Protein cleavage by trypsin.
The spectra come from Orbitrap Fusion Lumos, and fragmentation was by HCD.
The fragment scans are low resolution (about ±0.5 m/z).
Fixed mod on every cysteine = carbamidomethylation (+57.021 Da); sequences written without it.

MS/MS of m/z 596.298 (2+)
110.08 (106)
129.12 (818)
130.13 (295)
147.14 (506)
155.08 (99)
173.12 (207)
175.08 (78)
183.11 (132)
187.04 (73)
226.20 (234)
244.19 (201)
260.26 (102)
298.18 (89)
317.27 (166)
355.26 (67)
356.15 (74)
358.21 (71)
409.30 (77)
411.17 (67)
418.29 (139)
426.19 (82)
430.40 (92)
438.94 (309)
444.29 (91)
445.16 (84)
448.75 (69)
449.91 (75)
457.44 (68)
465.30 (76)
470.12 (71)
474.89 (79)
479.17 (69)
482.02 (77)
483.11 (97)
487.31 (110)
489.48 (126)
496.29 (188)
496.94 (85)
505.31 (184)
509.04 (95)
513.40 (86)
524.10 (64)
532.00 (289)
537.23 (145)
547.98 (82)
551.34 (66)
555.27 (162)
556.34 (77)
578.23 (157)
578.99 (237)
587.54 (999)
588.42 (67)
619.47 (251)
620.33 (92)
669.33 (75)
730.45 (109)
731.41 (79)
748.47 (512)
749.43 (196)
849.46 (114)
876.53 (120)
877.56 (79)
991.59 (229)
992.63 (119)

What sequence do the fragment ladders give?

Neutral precursor mass: 1190.581 Da, from m/z 596.298 at charge 2+.

Here is the y series, read from the C-terminus and starting from water plus a proton (19.018):
y1 147.14: +128.12 = K/Q
y2 260.26: +113.12 = L/I
y3 317.27: +57.01 = G
y4 418.29: +101.02 = T
y5 505.31: +87.02 = S
y6 619.47: +114.16 = N
y7 748.47: +129.00 = E
y8 876.53: +128.06 = K/Q
y9 991.59: +115.06 = D
Last y -> MH+ (whole peptide): 200.00 = a gap that fits A + E, or L/I + S, or T + V (order open)

What the steps support is <gap 200.00>D(K/Q)ENSTGL(K/Q); they leave the rest open. Read L as L or I.

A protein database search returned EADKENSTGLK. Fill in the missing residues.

EA accounts for the 200.00 gap (calc. 200.080).
Peptide mass: 1190.578 Da (calculated).

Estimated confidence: near certain, 99%
Peak annotations: y1-H2O 129.12 | y1 147.14 | a2 173.12 | b2-H2O 183.11 | y2 260.26 | b3-H2O 298.18 | y3 317.27 | y4 418.29 | b4-H2O 426.19 | y8++ 438.94 | b4 444.29 | y5-H2O or y9-H2O++ 487.31 | y9++ 496.29 | y5 505.31 | y10++ 532.00 | b5-H2O 555.27 | prec-H2O++ 587.54 | y6 619.47 | y6 isotope 620.33 | b6-H2O 669.33 | y7-H2O 730.45 | y7 748.47 | y7 isotope 749.43 | y8 876.53 | y8 isotope 877.56 | y9 991.59 | y9 isotope 992.63